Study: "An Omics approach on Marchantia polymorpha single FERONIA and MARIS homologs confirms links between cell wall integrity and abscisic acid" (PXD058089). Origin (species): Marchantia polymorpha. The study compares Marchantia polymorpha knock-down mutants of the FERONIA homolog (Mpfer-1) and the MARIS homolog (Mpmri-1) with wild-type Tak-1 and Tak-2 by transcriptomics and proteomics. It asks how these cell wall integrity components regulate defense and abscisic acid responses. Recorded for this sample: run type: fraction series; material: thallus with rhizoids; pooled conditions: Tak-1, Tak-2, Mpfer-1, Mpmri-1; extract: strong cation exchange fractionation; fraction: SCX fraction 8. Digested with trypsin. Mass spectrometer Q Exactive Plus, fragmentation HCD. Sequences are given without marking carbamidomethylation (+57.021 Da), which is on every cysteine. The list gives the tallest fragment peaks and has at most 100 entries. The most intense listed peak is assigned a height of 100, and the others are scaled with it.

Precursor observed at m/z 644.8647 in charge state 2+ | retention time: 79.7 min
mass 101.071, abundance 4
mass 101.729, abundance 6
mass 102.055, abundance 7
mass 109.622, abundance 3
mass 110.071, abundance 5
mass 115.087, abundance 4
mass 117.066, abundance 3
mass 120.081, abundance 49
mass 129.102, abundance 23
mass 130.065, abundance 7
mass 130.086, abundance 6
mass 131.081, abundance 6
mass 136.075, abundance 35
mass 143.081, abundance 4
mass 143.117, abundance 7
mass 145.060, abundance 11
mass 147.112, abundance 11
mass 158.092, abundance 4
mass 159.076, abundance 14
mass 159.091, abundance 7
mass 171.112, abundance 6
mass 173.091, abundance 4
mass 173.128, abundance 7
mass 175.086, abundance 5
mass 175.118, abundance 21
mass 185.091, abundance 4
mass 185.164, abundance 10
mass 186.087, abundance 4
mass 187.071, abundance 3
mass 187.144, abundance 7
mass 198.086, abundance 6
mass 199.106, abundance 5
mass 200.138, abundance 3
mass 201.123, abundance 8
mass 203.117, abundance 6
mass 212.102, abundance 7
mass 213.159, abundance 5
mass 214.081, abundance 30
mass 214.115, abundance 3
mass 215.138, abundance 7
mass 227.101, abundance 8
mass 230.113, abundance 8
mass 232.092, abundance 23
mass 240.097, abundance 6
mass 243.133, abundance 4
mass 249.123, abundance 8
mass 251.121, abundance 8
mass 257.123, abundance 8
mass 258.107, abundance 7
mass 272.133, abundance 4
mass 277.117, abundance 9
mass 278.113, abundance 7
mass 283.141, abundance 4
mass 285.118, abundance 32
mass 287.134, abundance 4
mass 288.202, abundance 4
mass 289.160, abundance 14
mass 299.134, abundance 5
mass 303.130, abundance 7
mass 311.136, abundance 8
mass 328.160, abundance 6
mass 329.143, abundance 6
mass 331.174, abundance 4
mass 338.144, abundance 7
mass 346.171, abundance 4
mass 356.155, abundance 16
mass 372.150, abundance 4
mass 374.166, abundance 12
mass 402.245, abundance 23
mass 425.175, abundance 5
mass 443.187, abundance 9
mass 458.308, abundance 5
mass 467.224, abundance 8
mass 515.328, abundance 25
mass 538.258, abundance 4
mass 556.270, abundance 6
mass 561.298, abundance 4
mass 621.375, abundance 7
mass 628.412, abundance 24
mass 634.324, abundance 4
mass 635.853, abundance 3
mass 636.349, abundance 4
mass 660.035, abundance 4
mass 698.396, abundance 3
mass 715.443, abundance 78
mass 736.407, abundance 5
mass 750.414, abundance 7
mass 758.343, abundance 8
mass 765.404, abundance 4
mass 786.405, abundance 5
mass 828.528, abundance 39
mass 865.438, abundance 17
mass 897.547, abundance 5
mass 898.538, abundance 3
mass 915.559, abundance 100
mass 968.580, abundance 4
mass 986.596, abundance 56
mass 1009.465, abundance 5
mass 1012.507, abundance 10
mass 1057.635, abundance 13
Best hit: SGSAASLSLLLNR
Estimated confidence: 99%
Modified residues: none | Formula: C54H97N17O19 | Precursor error: +0.1 ppm | Share of listed intensity explained: 58% | Bond coverage: 11 of 12 | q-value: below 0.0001 | Neutral mass: 1287.715 Da | Order not fixed by the main ion series: S1-G2
Identified fragments: 175.118 [y(1)]; 289.160 [y(2)]; 402.245 [y(3)]; 515.328 [y(4)]; 628.412 [y(5)]; 715.443 [y(6)]; 828.528 [y(7)]; 915.559 [y(8)]; 986.596 [y(9)]; 1057.635 [y(10)]; 145.060 [b(2)]; 232.092 [b(3)]; 303.130 [b(4)]; 374.166 [b(5)]; 158.092 [y(1)-NH3]; 272.133 [y(2)-NH3]; 897.547 [y(8)-H2O]; 898.538 [y(8)-NH3]; 968.580 [y(9)-H2O]; 214.081 [b(3)-H2O]; 285.118 [b(4)-H2O]; 356.155 [b(5)-H2O]; 443.187 [b(6)-H2O]; 556.270 [b(7)-H2O]; 117.066 [a(2)]; 346.171 [a(5)]; 635.853 [parent-H2O++]; 636.349 [parent-NH3++]; 115.087 [int(AA-CO)]; 131.081 [int(SA-CO)]; 143.081 [int(AA)]; 159.076 [int(SA)]; 173.128 [int(SL-CO)]; 201.123 [int(SL)]; 212.102 [int(SAA-H2O)]; 230.113 [int(SAA)]; 287.134 [int(GSAA)]
Probable second peptide in the scan: GGYFDEYGIIR (2+), giving 278.113 [b(3)]; 288.202 [y(2)]; 458.308 [y(4)]; 750.414 [y(6)]; 865.438 [y(7)]; 1012.507 [y(8)]